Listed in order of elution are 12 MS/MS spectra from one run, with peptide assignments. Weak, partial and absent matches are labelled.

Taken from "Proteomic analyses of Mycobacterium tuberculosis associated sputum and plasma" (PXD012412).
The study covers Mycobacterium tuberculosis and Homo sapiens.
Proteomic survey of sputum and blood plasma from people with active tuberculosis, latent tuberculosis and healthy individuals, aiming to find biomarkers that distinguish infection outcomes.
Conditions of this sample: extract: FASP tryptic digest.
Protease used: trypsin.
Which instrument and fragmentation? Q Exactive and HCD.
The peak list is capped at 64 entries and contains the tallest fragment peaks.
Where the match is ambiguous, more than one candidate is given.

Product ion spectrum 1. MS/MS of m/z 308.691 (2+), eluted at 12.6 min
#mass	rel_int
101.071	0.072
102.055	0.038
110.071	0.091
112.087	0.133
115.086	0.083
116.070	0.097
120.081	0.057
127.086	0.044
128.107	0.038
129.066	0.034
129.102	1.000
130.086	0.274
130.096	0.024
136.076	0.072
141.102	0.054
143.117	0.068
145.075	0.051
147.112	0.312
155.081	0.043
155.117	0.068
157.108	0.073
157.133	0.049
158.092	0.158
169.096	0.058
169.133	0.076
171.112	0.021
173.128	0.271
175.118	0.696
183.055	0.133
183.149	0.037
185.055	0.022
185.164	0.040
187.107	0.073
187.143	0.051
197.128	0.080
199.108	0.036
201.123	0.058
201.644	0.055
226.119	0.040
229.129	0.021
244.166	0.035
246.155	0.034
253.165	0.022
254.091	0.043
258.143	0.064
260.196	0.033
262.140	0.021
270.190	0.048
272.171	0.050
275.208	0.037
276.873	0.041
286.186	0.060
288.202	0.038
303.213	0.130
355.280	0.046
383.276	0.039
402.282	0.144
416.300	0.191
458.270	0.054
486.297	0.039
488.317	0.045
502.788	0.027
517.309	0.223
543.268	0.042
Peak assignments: none made
Sequences that fit: no confident match

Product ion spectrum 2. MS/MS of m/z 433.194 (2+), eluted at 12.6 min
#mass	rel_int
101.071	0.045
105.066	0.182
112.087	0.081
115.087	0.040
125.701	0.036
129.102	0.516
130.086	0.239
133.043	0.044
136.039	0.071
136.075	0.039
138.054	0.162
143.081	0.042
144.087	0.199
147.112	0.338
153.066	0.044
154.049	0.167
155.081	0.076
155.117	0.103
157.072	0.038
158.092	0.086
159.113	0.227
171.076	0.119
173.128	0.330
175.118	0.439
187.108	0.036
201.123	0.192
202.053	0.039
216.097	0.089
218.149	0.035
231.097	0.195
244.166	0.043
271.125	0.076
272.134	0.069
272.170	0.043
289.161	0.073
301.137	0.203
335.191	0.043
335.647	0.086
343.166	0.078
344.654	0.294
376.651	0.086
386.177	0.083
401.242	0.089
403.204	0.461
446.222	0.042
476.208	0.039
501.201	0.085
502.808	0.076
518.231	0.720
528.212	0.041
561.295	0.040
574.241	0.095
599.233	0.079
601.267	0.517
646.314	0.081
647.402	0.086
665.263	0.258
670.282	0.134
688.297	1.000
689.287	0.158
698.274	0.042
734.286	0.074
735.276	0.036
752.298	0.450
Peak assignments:
R-NH3 immonium: 112.087
y(1)-NH3: 158.092
a(2): 173.128
y(1): 175.118
b(2): 201.123
y(2)-NH3: 272.134
y(2): 289.161
y(6)-CH4SO²⁺: 344.654
y(6)²⁺: 376.651
y(3)-NH3: 386.177
y(3): 403.204
y(4)-NH3: 501.201
y(4): 518.231
y(5)-CH4SO: 601.267
y(5): 665.263
y(6)-CH4SO: 688.297
y(6)-H2O: 734.286
y(6)-NH3: 735.276
y(6): 752.298
Sequences that fit:
1) LSM[Oxidation]DNNR (very strong)
Formula: C32H56N12O14S | Calculated monoisotopic mass: 864.3760 Da | Explained intensity: 53% | Bonds covered: 6 of 6

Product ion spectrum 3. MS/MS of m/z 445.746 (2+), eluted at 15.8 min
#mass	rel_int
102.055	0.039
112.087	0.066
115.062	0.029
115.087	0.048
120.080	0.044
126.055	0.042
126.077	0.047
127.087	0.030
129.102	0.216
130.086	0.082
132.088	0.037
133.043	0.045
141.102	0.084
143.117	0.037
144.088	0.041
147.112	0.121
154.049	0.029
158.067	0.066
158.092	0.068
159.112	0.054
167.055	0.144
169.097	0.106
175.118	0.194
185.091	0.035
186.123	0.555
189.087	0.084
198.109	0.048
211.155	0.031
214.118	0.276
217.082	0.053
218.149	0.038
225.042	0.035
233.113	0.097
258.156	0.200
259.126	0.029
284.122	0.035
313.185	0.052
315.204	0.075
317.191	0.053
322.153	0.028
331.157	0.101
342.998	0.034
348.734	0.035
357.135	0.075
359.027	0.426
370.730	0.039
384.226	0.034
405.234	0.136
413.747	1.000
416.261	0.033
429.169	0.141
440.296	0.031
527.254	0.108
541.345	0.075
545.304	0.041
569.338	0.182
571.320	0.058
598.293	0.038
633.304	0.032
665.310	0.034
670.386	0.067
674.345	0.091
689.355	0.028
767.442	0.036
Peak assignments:
E immonium: 102.055
R-NH3 immonium: 112.087
y(1)-NH3: 158.092
y(1): 175.118
y(2)-CH4SO: 258.156
y(2): 322.153
precursor-CH4SO²⁺: 413.747
b(4): 440.296
a(5): 541.345
b(5): 569.338
y(5)-CH4SO: 571.320
y(6)-CH4SO: 670.386
Sequences that fit:
1) RVLAEM[Oxidation]R (very weak)

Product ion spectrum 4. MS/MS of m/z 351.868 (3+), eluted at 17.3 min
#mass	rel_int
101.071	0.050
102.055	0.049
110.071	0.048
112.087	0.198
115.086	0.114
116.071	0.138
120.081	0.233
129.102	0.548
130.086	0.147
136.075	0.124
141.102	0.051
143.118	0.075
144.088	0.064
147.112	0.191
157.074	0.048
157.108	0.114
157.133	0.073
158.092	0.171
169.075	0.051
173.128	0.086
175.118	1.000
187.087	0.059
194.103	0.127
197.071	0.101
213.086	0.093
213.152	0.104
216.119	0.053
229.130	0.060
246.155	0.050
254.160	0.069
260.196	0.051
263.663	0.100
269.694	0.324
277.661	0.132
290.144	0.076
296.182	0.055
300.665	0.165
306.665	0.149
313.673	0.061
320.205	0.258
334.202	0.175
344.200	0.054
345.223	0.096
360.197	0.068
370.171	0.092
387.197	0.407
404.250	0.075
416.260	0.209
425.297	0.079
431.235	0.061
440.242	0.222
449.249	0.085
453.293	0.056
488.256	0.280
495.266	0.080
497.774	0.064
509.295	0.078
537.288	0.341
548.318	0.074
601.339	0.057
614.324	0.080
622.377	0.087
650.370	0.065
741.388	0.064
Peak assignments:
E immonium: 102.055
R-NH3 immonium: 112.087
y(1)-H2O: 157.108
y(1)-NH3: 158.092
y(1): 175.118
y(2)-NH3: 229.130
y(2): 246.155
b(8)-H2O²⁺: 431.235
b(8)²⁺: 440.242
y(8)²⁺: 449.249
Sequences that fit:
1) REGP[Oxidation]PVRAR (very weak)
2) REGPP[Oxidation]VRAR (very weak)

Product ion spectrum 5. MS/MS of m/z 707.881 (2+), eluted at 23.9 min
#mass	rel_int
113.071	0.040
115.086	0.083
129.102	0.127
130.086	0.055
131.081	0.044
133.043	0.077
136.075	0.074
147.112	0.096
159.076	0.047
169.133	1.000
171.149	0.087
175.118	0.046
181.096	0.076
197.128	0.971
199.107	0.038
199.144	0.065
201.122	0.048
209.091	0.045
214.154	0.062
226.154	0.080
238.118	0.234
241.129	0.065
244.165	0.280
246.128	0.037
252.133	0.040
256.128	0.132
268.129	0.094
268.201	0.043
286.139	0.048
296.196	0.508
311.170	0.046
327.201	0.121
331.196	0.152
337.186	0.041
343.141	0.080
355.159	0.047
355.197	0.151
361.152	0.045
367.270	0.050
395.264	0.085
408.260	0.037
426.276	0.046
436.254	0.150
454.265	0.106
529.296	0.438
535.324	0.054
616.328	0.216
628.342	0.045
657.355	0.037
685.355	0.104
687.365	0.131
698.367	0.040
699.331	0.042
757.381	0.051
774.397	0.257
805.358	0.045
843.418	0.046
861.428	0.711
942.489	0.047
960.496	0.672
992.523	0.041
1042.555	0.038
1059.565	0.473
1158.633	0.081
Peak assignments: none made
Sequences that fit: not identified

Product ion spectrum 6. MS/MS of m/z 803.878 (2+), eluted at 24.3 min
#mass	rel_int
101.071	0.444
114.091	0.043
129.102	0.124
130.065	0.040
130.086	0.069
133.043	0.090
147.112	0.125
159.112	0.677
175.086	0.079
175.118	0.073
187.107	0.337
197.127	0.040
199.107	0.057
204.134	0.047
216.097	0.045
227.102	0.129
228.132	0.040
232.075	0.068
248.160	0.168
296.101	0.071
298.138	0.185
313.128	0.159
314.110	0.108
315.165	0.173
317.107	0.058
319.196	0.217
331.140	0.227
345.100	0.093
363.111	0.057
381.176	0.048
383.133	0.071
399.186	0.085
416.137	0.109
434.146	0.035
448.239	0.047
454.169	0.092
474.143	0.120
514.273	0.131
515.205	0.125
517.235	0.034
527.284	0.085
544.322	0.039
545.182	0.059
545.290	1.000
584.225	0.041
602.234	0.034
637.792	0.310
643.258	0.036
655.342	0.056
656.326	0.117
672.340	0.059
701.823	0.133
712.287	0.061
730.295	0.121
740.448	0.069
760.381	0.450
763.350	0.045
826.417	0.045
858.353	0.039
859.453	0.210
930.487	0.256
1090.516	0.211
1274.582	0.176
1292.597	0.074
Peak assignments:
Q immonium: 101.071
y(1)-H2O: 129.102
y(1)-NH3: 130.086
C(cam) immonium: 133.043
y(1): 147.112
a(2): 159.112
b(2): 187.107
int PE-CO: 199.107
int SQ: 216.097
int PE: 227.102
int VQ: 228.132
int C[Carbamidomethyl]A: 232.075
y(2): 248.160
b(3)-NH3: 298.138
b(3): 315.165
y(3): 319.196
int QW[Oxidation]: 331.140
int W[Oxidation]C[Carbamidomethyl]: 363.111
int PEAT: 399.186
int W[Oxidation]C[Carbamidomethyl]A: 434.146
y(4): 448.239
b(4): 517.235
y(5)-H2O: 527.284
y(5): 545.290
y(11)-H2O²⁺: 637.792
y(6)-H2O: 655.342
y(6)-NH3: 656.326
y(12)-H2O²⁺: 701.823
b(6)-H2O: 730.295
y(7): 760.381
y(8): 859.453
y(9): 930.487
y(10): 1090.516
y(11)-H2O: 1274.582
y(11): 1292.597
Sequences that fit:
1) SVQW[Oxidation]C[Carbamidomethyl]AVSQPEATK (strong)
Formula: C68H107N19O24S | Calculated monoisotopic mass: 1605.7457 Da | Explained intensity: 77% | Bonds covered: 11 of 13 | Protein: Lactotransferrin (LTF, P02788)

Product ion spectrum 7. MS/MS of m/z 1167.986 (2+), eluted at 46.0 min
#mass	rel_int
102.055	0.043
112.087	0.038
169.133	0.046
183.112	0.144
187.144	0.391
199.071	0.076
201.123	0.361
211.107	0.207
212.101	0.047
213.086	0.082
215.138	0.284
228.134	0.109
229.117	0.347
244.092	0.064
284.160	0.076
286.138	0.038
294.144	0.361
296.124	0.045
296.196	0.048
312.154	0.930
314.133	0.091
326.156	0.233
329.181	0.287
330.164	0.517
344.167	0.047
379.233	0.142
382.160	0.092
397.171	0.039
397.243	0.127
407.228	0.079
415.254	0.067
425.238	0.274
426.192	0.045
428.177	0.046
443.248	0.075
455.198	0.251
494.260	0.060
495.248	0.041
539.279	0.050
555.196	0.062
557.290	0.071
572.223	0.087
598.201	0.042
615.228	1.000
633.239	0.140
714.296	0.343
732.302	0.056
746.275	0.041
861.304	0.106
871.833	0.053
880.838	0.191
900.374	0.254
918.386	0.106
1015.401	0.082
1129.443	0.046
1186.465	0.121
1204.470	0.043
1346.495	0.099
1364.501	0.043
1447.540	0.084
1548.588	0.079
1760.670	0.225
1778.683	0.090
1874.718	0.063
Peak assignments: none made
Sequences that fit: unidentified

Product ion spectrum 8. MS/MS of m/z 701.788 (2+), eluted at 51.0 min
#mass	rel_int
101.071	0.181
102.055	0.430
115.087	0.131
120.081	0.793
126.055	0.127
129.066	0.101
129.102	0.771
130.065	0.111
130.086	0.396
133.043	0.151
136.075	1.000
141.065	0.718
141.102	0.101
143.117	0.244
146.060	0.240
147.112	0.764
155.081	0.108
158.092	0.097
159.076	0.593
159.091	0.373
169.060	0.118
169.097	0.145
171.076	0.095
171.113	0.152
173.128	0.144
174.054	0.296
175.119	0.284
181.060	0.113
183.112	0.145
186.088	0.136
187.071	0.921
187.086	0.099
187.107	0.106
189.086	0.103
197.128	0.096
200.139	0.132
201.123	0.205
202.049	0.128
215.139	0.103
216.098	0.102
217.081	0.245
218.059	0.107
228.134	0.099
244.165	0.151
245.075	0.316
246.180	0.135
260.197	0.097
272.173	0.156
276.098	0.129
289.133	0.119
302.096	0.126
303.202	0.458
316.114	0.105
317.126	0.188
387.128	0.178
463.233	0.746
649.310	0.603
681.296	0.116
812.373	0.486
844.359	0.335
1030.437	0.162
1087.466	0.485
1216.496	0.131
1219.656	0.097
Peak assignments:
E immonium: 102.055
y(1)-H2O: 129.102
y(1)-NH3: 130.086
C(cam) immonium: 133.043
Y immonium: 136.075
y(1): 147.112
a(2): 159.076
W immonium: 159.091
b(2)-H2O: 169.060
b(2): 187.071
int DE-CO: 217.081
int C[Carbamidomethyl]G: 218.059
int DE: 245.075
y(2): 246.180
int GW[Dioxidation]: 276.098
int DEG: 302.096
y(3): 303.202
b(3): 316.114
int C[Carbamidomethyl]GV: 317.126
y(4): 463.233
y(5): 649.310
y(6): 812.373
y(7): 1030.437
y(8): 1087.466
y(9): 1216.496
Sequences that fit:
1) ADEGW[Dioxidation]YWC[Carbamidomethyl]GVK (strong)
Formula: C63H83N15O20S | Calculated monoisotopic mass: 1401.5660 Da | Explained intensity: 59% | Bonds covered: 9 of 10 | Protein: Polymeric immunoglobulin receptor (PIGR, P01833)

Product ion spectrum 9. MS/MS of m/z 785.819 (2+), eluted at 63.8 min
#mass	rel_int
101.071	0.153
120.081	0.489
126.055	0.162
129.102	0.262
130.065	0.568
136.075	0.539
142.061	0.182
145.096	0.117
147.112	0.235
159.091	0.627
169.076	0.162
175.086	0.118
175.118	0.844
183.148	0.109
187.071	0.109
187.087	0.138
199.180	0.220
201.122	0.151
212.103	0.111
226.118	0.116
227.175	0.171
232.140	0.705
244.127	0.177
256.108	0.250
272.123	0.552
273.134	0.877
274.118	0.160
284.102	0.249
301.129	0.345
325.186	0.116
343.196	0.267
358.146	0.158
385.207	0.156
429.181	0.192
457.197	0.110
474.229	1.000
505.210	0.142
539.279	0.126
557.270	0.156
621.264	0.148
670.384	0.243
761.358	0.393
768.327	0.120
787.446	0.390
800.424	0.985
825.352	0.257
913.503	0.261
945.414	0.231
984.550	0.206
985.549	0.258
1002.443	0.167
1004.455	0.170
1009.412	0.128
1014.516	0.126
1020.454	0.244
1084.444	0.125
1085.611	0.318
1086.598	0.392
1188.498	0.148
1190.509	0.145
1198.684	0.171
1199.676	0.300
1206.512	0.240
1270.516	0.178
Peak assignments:
F immonium: 120.081
W immonium: 159.091
y(1): 175.118
a(2): 273.134
b(2)-NH3: 284.102
b(2): 301.129
b(3): 358.146
y(4)-NH3: 457.197
y(4): 474.229
y(8)-H2O²⁺: 505.210
y(8)-H2O: 1009.412
y(9): 1084.444
y(11): 1270.516
Sequences that fit:
1) NWGEGW[Dioxidation]GFMPSDR (very weak)
2) NWGEGWGFM[Dioxidation]PSDR (very weak)

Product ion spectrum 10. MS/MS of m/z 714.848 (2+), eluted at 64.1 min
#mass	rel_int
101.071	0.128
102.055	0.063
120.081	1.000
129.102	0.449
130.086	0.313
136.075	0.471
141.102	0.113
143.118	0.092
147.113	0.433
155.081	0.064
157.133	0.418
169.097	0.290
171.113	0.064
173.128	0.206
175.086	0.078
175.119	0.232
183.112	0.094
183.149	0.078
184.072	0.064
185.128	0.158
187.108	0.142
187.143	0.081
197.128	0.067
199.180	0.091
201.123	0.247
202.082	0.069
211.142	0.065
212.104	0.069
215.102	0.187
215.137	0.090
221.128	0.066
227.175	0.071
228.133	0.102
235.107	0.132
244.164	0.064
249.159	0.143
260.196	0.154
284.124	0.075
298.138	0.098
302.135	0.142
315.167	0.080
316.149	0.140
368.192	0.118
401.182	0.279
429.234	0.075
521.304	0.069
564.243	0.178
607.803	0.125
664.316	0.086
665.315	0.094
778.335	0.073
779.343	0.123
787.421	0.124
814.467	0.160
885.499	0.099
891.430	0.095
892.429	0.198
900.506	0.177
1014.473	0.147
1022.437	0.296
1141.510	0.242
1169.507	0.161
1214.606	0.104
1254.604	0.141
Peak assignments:
E immonium: 102.055
F immonium: 120.081
y(1)-H2O: 129.102
y(1)-NH3: 130.086
y(1): 147.113
a(2): 187.108
b(2): 215.102
y(2): 260.196
b(3)-H2O: 284.124
int DSL-H2O: 298.138
b(3): 302.135
int SLN: 315.167
int DSL: 316.149
y(4): 521.304
y(10)²⁺: 607.803
y(11)²⁺: 665.315
b(9): 1022.437
a(10): 1141.510
b(10): 1169.507
y(10): 1214.606
Sequences that fit:
1) VDSLNDEINFLK with a sodium ion in place of a proton (+21.982 Da) (unlocalised) (strong)
Protein: Keratin, type II cytoskeletal 4 (KRT4, P19013)

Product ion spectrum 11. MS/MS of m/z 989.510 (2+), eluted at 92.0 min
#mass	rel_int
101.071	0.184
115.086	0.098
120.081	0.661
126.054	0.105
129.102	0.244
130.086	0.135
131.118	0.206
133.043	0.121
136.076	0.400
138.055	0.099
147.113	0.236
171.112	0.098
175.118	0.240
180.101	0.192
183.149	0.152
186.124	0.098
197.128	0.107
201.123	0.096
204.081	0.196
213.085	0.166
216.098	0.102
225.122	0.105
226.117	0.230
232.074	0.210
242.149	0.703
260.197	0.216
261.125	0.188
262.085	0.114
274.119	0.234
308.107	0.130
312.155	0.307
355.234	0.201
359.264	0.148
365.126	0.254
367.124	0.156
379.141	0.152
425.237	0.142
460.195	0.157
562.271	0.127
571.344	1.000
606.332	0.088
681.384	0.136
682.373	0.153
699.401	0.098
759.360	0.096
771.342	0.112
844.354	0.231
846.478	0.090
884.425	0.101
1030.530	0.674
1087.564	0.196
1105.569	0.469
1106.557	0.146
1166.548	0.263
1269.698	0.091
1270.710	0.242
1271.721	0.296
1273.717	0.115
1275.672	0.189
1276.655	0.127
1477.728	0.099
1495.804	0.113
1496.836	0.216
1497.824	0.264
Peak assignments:
Q immonium: 101.071
F immonium: 120.081
y(1)-H2O: 129.102
y(1)-NH3: 130.086
y(1): 147.113
int GI: 171.112
int PD: 213.085
b(2)-NH3: 225.122
int QP: 226.117
b(2): 242.149
y(2): 260.197
int LM[Oxidation]: 261.125
int M[Oxidation]N: 262.085
int PDV: 312.155
b(3): 355.234
y(3): 359.264
int PDVL: 425.237
y(5): 571.344
y(6)-H2O: 681.384
y(6)-NH3: 682.373
y(6): 699.401
y(7): 846.478
y(8)-H2O: 1030.530
y(9)-H2O: 1087.564
y(9): 1105.569
y(11): 1275.672
Sequences that fit:
1) IQLM[Oxidation]NSGIGW[Oxidation]FQPDVLK (moderate)

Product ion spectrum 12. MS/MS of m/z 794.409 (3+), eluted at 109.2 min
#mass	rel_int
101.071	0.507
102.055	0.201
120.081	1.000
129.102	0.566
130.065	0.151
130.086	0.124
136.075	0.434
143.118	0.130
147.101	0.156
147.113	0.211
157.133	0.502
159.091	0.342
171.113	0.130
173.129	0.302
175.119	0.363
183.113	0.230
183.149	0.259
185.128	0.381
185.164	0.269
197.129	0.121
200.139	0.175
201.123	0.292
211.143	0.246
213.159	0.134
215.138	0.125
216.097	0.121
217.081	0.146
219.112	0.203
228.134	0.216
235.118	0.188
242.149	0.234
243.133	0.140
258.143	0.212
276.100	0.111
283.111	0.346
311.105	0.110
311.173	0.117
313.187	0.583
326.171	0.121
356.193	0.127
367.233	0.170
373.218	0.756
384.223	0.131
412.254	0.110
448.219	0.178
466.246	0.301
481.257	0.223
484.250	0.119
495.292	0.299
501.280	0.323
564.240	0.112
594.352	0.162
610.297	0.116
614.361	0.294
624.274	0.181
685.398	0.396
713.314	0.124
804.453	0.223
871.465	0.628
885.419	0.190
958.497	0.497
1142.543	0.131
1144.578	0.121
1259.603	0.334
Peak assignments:
Q immonium: 101.071
E immonium: 102.055
F immonium: 120.081
a(2): 157.133
W immonium: 159.091
int VT-CO: 173.129
y(1): 175.119
int VT-H2O: 183.113
b(2): 185.128
int QV-CO: 200.139
int VT: 201.123
int QV: 228.134
int LQ: 242.149
b(3): 313.187
y(3)-NH3: 356.193
y(3): 373.218
b(4): 412.254
y(4)-NH3: 484.250
b(5)-H2O: 495.292
y(4): 501.280
b(6)-H2O: 594.352
y(5): 614.361
y(6): 685.398
y(8): 871.465
y(15)²⁺: 885.419
y(9): 958.497
y(10): 1144.578
y(11): 1259.603
Sequences that fit:
1) ALQVTVP[Oxidation]HFLDWSGEALQPTR (weak)
2) ALQVTVPH[Oxidation]FLDWSGEALQPTR (very weak)